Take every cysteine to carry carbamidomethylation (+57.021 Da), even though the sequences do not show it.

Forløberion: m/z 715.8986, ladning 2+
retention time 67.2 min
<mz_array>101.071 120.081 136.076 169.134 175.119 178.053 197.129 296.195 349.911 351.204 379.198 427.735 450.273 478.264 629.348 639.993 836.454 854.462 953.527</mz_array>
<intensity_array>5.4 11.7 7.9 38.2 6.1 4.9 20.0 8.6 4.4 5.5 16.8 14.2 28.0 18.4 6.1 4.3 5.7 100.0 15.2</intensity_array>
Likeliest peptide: [Gln->pyro-Glu]-QGLPVVPQGHLFR
Match probability: 0.90
Modified residues: cyclisation to pyroglutamate on the N-terminus; Formula: C67H103N19O16; Precursor mass error: -0.3 ppm; Backbone bonds with an ion: 5 of 12; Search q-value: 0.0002; Order not shown by the fragments: Q1-P4, P7-Q8, G9-F12
Identified fragments: 101.07 (imm. Q), 120.08 (imm. F), 169.13 (internal PV-CO), 175.12 (y1), 197.13 (internal PV), 296.20 (internal PVV), 351.20 (a4), 379.20 (b4), 427.74 (y7^2), 450.27 (a5), 478.26 (b5), 629.35 (y5), 854.46 (y7), 953.53 (y8)

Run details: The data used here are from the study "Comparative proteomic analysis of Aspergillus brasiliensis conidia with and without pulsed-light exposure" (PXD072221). Sample species: Aspergillus brasiliensis CBS 101740. The sample: strain: CBS 101740; material: conidia; treatment: untreated control; dose: 0 J/cm2. Proteolysis was carried out with trypsin. Spectrometer: Q Exactive HF.